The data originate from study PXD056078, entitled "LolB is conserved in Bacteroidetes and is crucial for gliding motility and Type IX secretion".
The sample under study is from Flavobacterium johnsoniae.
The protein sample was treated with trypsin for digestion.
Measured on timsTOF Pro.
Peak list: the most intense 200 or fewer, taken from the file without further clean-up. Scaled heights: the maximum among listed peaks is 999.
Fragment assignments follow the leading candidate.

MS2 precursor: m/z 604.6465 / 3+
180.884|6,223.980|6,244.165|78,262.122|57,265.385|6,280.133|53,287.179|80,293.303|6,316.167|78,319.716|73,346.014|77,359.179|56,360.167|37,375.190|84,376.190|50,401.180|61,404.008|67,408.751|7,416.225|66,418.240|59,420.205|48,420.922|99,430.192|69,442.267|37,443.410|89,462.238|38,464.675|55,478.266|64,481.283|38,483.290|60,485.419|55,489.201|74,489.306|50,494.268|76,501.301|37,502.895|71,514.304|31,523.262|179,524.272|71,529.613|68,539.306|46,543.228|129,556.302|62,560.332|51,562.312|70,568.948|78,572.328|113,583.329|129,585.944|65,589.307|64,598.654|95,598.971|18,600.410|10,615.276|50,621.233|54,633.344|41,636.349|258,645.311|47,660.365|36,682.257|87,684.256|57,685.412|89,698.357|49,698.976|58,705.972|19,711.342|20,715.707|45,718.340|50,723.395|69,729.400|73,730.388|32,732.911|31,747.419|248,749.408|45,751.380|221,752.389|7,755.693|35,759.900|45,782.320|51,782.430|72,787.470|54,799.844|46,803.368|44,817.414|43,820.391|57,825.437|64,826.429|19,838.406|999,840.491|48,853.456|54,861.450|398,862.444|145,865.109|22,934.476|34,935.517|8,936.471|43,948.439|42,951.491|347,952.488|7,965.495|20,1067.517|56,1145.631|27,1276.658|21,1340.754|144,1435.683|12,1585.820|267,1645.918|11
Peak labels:
838.41	y7
861.45	b8
951.49	y8
636.35	y5
751.38	y6
523.26	y4
729.40	b7-H2O
524.27	y9-H2O^2
430.19	internal NISD
820.39	y7-H2O
376.19	internal DIF
462.24	internal FNIS
934.48	y8-NH3
598.97	parent-NH3^3
952.49	y8 isotope
752.39	y6 isotope
Sequence: DKATIAFNISDIFNSR - strong
Modifications: none | Theoretical neutral mass: 1810.9214 Da | Error: -2.0 ppm | Matched intensity: 35% | Bonds covered: 5 of 15 | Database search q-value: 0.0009 | Observed mass: 1810.918 Da